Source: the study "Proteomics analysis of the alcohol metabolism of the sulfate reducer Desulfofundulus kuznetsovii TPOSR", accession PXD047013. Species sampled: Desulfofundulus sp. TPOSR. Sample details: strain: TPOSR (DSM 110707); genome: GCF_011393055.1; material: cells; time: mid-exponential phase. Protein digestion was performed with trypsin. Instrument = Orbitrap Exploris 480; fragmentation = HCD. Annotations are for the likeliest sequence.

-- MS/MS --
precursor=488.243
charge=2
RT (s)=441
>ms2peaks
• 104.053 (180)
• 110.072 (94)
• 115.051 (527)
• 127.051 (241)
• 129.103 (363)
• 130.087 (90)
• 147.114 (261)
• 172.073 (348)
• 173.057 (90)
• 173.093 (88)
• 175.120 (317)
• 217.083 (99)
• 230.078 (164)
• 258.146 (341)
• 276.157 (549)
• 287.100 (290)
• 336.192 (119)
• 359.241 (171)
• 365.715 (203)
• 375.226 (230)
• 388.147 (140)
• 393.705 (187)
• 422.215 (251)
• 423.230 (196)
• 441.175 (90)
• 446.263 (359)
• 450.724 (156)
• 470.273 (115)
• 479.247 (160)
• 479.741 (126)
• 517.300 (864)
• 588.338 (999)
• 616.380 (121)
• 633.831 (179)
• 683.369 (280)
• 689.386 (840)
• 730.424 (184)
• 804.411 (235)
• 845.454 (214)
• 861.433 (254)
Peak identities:
- b2, 115.051
- y1-18, 129.103
- y1-17, 130.087
- y1, 147.114
- b3, 172.073
- int(GD), 173.057
- int(TA), 173.093
- int(DT), 217.083
- int(GGD), 230.078
- y2-18, 258.146
- y2, 276.157
- b4, 287.100
- y7-18^2+, 336.192
- y3, 375.226
- b5, 388.147
- y8-18^2+, 393.705
- y9-18^2+, 422.215
- b6-18, 441.175
- y4, 446.263
- y10-18^2+, 450.724
- y5, 517.300
- y6, 588.338
- y7, 689.386
- y8, 804.411
- y9, 861.433
Interpretation: GGGDTAAAVEK - 0.99
Calculated mass: 974.4669 Da
Matched intensity: 74%
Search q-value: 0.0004
Residues whose order the peaks leave open: none